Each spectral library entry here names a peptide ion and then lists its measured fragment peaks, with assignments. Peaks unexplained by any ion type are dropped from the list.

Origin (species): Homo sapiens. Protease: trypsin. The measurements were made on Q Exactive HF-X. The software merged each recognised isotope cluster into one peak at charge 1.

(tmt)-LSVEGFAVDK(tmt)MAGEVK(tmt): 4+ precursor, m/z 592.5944
102.0552/109(imm E) 104.0531/44(imm M)
120.0811/999(imm F) 187.0719/60(int. EG)
230.1710/859(cleaved tag) 315.2604/68(a1)
343.2552/140(b1) 376.2768/449(y1)
430.2876/198(b2) 473.2936/152(int. DK(tmt))
475.3456/238(y2) 501.3611/62(a3)
529.3563/203(b3) 604.3938/45(y3)
643.3998/56(y4-H2O) 658.3995/255(b4)
661.4103/311(y4) 715.4213/683(b5)
732.4459/121(y5) 834.4945/123(a6)
862.4904/280(b6) 933.5271/158(b7)
1220.7471/238(y7) 1335.7731/218(y8)
1434.8441/229(y9) 1505.8817/222(y10)
Conf.: 0.99

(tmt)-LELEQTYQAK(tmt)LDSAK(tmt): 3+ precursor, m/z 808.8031
101.0711/53(imm Q) 102.0551/33(imm E)
136.0760/133(imm Y) 230.1708/999(cleaved tag)
315.2600/126(a1) 343.2551/169(b1)
376.2766/227(y1) 444.3030/62(a2)
447.3137/70(y2) 472.2980/248(b2)
534.3460/299(y3) 585.3810/111(b3)
649.3732/99(y4) 714.4252/147(b4)
762.4584/103(y5) 842.4853/73(b5)
943.5308/65(b6) 1106.5967/30(b7)
1119.7172/69(y6) 1190.7542/94(y7)
1234.6527/45(b8) 1305.6920/39(b9)
1318.8113/53(y8) 1481.8734/46(y9)
1582.9211/49(y10) 1634.9559/31(a10)
1662.9514/96(b10) 1710.9856/41(y11)
1776.0386/38(b11) 1891.0619/172(b12)
1953.1093/55(y13) 2082.1538/50(y14)
2424.4026/651(precursor)
Conf.: 0.99

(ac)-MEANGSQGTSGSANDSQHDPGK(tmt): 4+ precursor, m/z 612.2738
101.0712/58(imm Q) 102.0552/197(imm E)
104.0531/171(imm M) 110.0716/122(imm H)
145.0612/28(int. GS) 146.0639/255(a1)
155.0820/73(int. PG) 159.0770/23(int. GT)
172.0722/36(int. NG) 174.0589/255(b1)
186.0879/55(int. AN) 198.0880/25(int. SQ-H2O)
216.0986/26(int. SQ) 230.0777/25(int. ND)
230.1710/192(cleaved tag) 253.0934/106(int. HD)
270.1079/23(int. DPG) 374.1386/26(b3)
376.2768/105(y1) 433.2987/65(y2)
468.1855/36(int. DSQH) 530.3517/999(y3)
645.3790/152(y4) 782.4390/160(y5)
997.5295/35(y7) 1112.5570/27(y8)
1226.6006/70(y9) 1297.6366/55(y10)
1384.6702/47(y11) 1441.6915/100(y12)
1510.7103/24(y13-H2O) 1528.7249/78(y13)
1686.7961/29(y15)
Conf.: 0.99

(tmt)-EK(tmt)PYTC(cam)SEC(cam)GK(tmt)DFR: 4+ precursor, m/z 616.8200
102.0551/41(imm E) 120.0809/53(imm F)
133.0433/47(imm C(cam)) 136.0761/37(imm Y)
158.0928/47(y1-NH3) 175.1194/145(y1)
230.1709/439(cleaved tag) 305.1614/76(y2-NH3)
322.1883/999(y2) 331.2189/51(a1)
359.2137/103(b1) 688.4770/181(a2)
690.3458/43(int. C(cam)GK(tmt)D) 716.4716/160(b2)
948.5938/83(a4) 976.5887/90(b4)
1011.5248/64(y6) 1049.6409/45(a5)
1059.6229/73(b5-H2O) 1077.6368/81(b5)
1209.6742/55(a6) 1237.6672/58(b6)
1324.6978/56(b7) 1387.6274/27(y9)
1453.7433/64(b8) 1488.6793/34(y10)
1748.7972/114(y12) 2106.0498/59(y13)
2143.0818/521(b12)
Conf.: 0.99

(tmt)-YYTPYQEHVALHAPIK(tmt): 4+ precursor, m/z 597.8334
101.0712/45(imm Q) 102.0552/35(imm E)
110.0716/479(imm H) 136.0761/226(imm Y)
230.1711/999(cleaved tag) 322.1885/50(int. ALH)
376.2768/396(y1) 393.2352/58(b1)
489.3611/74(y2) 556.2990/47(b2)
586.4146/89(y3) 657.3496/97(b3)
917.4650/25(b5) 1174.5662/52(b7)
1311.6255/58(b8)
Conf.: 0.99